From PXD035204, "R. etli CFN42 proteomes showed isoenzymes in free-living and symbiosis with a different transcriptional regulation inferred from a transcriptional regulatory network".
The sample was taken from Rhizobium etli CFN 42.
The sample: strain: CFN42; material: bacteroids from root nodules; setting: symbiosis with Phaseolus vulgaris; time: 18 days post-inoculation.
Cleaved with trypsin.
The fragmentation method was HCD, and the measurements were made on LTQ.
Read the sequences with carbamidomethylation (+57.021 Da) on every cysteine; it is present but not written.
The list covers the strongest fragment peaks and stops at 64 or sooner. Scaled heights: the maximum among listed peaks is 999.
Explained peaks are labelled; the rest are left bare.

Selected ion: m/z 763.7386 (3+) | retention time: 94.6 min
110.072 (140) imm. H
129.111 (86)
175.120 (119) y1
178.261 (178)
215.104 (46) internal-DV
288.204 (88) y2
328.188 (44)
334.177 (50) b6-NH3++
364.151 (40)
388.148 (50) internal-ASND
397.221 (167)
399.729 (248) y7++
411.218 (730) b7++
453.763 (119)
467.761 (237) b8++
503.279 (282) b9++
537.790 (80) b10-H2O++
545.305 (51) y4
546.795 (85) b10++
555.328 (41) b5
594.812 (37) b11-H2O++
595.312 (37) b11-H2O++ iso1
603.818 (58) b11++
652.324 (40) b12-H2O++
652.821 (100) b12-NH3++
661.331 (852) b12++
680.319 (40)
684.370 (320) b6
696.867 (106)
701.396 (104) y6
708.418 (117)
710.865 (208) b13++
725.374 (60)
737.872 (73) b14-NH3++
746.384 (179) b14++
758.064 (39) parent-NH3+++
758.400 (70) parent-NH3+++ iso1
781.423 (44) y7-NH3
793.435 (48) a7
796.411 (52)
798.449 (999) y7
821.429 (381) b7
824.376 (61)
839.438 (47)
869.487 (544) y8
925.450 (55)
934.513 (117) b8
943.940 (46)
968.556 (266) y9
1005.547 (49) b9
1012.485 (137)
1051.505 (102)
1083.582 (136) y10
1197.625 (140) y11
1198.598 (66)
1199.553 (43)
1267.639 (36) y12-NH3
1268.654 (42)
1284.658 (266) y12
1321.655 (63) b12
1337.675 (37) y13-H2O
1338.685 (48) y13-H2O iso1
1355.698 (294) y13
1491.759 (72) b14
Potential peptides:
* GRLEVEHIASNDVAPGVQEIR, probability 0.99
PTMs: none; Elemental formula: C97H161N31O33; Theoretical neutral mass: 2288.1873 Da; Explained intensity: 83%; Protein match: Transport secretion system IV, VirB8 protein (virB8a, Q2K2E0); Position in protein: 176-196; Precursor neutral mass: 2288.194 Da; Order not shown by the fragments: G1-V5, G16-V17, Q18-E19